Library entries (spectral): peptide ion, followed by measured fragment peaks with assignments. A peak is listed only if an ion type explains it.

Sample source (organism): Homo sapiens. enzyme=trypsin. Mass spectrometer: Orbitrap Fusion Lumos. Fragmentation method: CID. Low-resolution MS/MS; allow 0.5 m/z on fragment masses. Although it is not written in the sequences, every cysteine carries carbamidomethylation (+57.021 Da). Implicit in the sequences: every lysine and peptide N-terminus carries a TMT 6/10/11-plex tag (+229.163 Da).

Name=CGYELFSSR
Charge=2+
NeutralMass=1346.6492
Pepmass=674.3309
- 1086.5=15 (b7)
- 999.5=28 (b6)
- 958.5=22 (y8)
- 852.4=29 (b5)
- 739.3=47 (b4)
- 738.4=12 (y6)
- 665.4=100 (prec-18^2)
- 610.3=72 (b3)
- 609.4=32 (y5)
- 390.2=15 (b1)
- 362.2=15 (a1)
$$$$
Probability: 99%

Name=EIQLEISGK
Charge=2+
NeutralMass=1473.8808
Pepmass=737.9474
- 1117.7=12 (y8 iso1)
- 1116.7=71 (y8)
- 1042.5=15 (b7)
- 1003.6=66 (y7)
- 986.5=32 (y7-17)
- 985.6=16 (y7-18)
- 955.6=46 (b6)
- 875.5=67 (y6)
- 843.3=19 (b5 iso1)
- 842.5=100 (b5)
- 824.6=31 (b5-18)
- 762.5=65 (y5)
- 729.1=68 (prec-18^2)
- 713.4=81 (b4)
- 633.4=71 (y4)
- 600.5=77 (b3)
- 520.4=69 (y3)
- 472.3=36 (b2)
- 433.4=24 (y2)
- 376.2=13 (y1)
- 359.2=62 (b1)
- 331.2=23 (a1)
$$$$
Probability: 99%

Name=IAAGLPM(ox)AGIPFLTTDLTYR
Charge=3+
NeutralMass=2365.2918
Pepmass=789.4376
- 1227.6=62 (y10 iso1)
- 1226.6=84 (y10)
- 1209.7=4 (y10-18 iso1)
- 1208.7=8 (y10-18)
- 1141.7=35 (b10 iso1)
- 1140.6=63 (b10)
- 1087.9=11 (b19-18^2)
- 1028.5=10 (b9 iso1)
- 1027.6=25 (b9)
- 1015.4=21 (b18^2)
- 982.5=7 (y8)
- 964.9=9 (b17^2)
- 899.6=4 (b7)
- 870.5=6 (y7 iso1)
- 869.4=15 (y7)
- 856.8=12 (y15^2)
- 841.7=10 (b15-18^2)
- 800.1=3 (b14^2)
- 768.4=8 (y6)
- 749.7=13 (b13^2)
- 667.3=8 (y5)
- 656.4=20 (b5 iso1)
- 655.5=57 (b5)
- 614.1=100 (y10^2)
- 571.0=69 (b10^2)
- 552.3=3 (y4)
- 542.4=4 (b4)
- 514.5=94 (b9^2)
- 486.0=25 (b8^2)
- 450.4=10 (b7^2)
- 439.3=7 (y3)
- 338.2=5 (y2)
$$$$
Probability: 99%